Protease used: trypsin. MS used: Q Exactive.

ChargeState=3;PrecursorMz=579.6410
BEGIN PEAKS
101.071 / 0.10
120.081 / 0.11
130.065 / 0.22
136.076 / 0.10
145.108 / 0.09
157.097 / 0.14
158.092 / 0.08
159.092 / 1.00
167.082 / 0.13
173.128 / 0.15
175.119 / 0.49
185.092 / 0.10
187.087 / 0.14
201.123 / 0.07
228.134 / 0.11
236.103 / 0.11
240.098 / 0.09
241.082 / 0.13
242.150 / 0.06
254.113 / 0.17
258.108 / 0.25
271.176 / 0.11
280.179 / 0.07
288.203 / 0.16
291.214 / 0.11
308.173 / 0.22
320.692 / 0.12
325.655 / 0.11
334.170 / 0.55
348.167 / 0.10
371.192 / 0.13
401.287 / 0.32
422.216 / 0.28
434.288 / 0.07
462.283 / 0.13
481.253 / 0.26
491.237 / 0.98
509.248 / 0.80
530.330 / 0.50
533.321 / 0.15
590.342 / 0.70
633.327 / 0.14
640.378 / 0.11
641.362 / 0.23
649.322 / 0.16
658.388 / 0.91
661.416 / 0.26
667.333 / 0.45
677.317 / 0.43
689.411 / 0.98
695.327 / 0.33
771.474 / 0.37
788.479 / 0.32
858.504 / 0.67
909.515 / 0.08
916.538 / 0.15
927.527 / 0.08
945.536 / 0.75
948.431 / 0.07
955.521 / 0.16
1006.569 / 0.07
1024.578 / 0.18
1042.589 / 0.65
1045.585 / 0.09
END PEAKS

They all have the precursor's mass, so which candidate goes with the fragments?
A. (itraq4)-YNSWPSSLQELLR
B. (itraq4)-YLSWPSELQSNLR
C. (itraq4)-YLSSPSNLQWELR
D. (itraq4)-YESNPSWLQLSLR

A - (itraq4)-YNSWPSSLQELLR.

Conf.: 0.99
Fragment ions:
imm Q	101.071
imm Y	136.076
whole tag	145.108
internal PS-CO	157.097
y1-NH3	158.092
imm W	159.092
internal PS-H2O	167.082
internal SL-CO	173.128
y1	175.119
internal PS	185.092
internal SL	201.123
internal QE-H2O	240.098
internal LQ	242.150
internal QE	258.108
y2-NH3	271.176
a1	280.179
y2	288.203
b1	308.173
y5-H2O^2	320.692
internal LQE	371.192
y3	401.287
b2	422.216
a3	481.253
b3-H2O	491.237
b3	509.248
y4	530.330
y5-H2O	640.378
y5-NH3	641.362
y5	658.388
a4	667.333
b4-H2O	677.317
b4	695.327
y6	771.474
y7	858.504
y8-H2O	927.527
y8	945.536
b7-H2O	948.431
y9-H2O	1024.578
y9	1042.589